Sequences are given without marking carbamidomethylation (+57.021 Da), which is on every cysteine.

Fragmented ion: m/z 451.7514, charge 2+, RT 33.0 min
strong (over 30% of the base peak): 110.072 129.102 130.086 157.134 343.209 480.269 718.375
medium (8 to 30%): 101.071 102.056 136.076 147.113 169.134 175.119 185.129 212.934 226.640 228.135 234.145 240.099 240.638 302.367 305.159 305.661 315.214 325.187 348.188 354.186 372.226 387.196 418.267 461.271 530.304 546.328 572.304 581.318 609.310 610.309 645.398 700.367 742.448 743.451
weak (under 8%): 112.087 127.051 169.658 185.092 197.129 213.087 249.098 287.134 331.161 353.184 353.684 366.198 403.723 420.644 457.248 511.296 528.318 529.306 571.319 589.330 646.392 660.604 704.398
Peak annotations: 147.11 y1 | 234.15 y2 | 348.19 y3 | 461.27 y4 | 589.33 y5 | 718.38 y6 | 185.13 b2 | 129.10 y1-H2O | 130.09 y1-NH3 | 331.16 y3-NH3 | 571.32 y5-H2O | 572.30 y5-NH3 | 700.37 y6-H2O | 157.13 a2 | 101.07 imm. Q | 102.06 imm. E
Candidates:
1) AIEQLNSK | 99%
Modified residues: none
Precursor error: +1.5 ppm
Share of listed intensity explained: 40%
Protein: Elongation factor G, mitochondrial (MEF1, P25039)
Organism: Saccharomyces cerevisiae
Order taken from the database: A1-I2
Probably mixed in: RSVHEPVQTGLK/3 at m/z 450.92, with 343.21 b3 | 418.27 y4 | 480.27 b4 | 546.33 y5 | 609.31 b5 | 645.40 y6 | 742.45 y7

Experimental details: The sample originates from Saccharomyces cerevisiae. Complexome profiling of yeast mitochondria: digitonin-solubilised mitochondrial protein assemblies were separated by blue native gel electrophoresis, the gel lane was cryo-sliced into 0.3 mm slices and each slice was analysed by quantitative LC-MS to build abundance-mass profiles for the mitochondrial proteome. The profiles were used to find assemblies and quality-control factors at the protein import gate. Conditions of this sample: material: isolated mitochondria; extract: digitonin-solubilised protein complexes, blue native gel slice; fraction: gel slice 113. Enzyme used for proteolysis: trypsin. The instrument used was Orbitrap Exploris 480.